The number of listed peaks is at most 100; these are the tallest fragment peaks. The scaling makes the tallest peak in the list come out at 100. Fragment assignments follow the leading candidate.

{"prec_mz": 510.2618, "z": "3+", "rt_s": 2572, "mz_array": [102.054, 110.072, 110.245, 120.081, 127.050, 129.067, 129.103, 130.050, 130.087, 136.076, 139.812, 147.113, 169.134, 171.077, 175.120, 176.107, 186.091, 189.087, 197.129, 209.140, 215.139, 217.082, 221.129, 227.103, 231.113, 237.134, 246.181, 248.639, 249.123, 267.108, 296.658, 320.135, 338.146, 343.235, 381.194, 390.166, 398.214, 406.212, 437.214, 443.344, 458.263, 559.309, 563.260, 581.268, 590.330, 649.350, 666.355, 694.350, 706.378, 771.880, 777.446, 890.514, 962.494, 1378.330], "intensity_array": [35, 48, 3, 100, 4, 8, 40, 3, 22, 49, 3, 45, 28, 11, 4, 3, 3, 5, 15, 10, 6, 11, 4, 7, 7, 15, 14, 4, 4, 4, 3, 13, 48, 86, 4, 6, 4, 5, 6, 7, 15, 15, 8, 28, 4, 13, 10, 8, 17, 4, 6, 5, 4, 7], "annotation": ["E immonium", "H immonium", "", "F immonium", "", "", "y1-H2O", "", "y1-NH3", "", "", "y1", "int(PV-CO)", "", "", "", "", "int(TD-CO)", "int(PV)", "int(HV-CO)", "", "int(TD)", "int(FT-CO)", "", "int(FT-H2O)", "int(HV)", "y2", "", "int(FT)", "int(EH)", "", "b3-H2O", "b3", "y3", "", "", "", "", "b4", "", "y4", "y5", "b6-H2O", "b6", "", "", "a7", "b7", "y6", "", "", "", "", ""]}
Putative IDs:
  AEHVSGLEFTDPVK (prob. 0.99)
Modifications: none
Molecular formula: C68H105N17O23
Calculated monoisotopic mass: 1527.7569 Da
Precursor error: +4.3 ppm
Intensity explained: 79%
From protein: 5'-Nucleotidase C-terminal domain-containing protein (HMPREF9195_01411, A0AA87NRB0)

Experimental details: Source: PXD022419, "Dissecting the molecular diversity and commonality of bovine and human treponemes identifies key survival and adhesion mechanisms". Experimental condition: material: cell pellet. The proteins underwent trypsin digestion. Instrument of acquisition: Q Exactive.